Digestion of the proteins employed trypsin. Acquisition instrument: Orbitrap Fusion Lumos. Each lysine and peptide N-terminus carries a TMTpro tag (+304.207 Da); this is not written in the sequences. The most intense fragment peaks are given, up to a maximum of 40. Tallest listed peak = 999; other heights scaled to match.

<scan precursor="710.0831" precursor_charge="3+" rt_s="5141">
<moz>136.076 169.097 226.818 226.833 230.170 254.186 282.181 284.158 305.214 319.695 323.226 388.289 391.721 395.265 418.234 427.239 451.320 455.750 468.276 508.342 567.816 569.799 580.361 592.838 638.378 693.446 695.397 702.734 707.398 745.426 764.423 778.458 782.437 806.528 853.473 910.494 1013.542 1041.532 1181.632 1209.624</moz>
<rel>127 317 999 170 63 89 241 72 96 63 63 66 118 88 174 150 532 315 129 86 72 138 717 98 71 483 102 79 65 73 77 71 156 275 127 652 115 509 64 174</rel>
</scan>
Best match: YLGGSAGMPAILIEK
Match confidence: 0.99
Modifications: only the fixed ones; Theoretical neutral mass: 2127.2259 Da; Precursor error: +0.7 ppm; Matched intensity: 63%; Backbone bonds with an ion: 12 of 14; Residues whose order the peaks leave open: L2-G3, P9-A10
Labelled peaks: [(580.36, "y(2)"), (910.49, "b(7)"), (451.32, "y(1)"), (1041.53, "b(8)"), (693.45, "y(3)"), (169.10, "int PA"), (806.53, "y(4)"), (282.18, "int PAI"), (1209.62, "b(10)"), (782.44, "b(5)"), (468.28, "b(1)"), (136.08, "imm(Y)"), (853.47, "b(6)"), (1013.54, "a(8)"), (695.40, "b(4)"), (305.21, "tag ion"), (395.27, "int PAIL"), (764.42, "b(5)-H2O"), (638.38, "b(3)"), (1181.63, "a(10)")]